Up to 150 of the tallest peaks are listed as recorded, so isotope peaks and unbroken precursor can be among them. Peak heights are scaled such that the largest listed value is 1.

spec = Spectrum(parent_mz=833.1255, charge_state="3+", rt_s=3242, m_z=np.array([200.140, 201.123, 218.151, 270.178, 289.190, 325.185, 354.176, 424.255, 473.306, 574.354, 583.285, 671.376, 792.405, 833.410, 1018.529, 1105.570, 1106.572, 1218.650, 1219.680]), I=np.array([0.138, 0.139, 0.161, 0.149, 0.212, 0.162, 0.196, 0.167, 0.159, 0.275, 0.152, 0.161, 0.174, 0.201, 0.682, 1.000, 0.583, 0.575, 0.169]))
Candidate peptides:
  GIVTAAASPAANAALLSDETVTALAAK: 90%
Modified residues: none
Monoisotopic mass: 2496.3435 Da
Error: +4.5 ppm
Cleavages seen: 9 of 26
Organism: Amycolatopsis mediterranei
Explained peaks: 200.140: y2-H2O | 201.123: y2-NH3 | 218.151: y2 | 270.178: b3 | 289.190: y3 | 354.176: int PAAN | 424.255: b5-H2O | 473.306: y5 | 574.354: y6 | 671.376: b8 | 1018.529: y10 | 1105.570: y11 | 1106.572: y11 iso1 | 1218.650: y12

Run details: Species sampled: Amycolatopsis mediterranei S699. Experimental condition: material: cells. The proteins had been digested by trypsin. Acquisition was done on Q Exactive.